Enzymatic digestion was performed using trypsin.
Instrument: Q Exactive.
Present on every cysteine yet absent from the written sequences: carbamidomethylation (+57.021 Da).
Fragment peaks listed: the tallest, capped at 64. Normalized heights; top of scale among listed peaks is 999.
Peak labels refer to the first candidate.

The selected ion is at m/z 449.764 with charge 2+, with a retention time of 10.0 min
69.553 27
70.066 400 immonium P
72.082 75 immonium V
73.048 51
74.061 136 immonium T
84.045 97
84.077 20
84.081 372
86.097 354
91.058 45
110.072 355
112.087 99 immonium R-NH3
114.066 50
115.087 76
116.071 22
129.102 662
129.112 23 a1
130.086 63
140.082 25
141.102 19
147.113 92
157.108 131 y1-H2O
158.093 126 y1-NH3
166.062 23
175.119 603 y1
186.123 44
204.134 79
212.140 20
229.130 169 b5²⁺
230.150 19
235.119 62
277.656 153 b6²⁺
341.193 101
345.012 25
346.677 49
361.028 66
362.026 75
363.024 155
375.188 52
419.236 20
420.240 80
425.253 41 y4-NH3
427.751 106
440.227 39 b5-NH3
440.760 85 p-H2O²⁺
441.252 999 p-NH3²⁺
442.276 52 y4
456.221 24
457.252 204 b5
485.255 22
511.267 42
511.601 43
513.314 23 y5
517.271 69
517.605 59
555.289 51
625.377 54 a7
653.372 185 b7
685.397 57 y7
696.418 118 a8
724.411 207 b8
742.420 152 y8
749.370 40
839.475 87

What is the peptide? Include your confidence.
* RGATAPVAR [98%]

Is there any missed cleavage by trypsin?
The count is 1, after R1.

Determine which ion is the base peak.
Assignment for m/z 441.252: p-NH3²⁺, i.e. the whole peptide after loss of ammonia.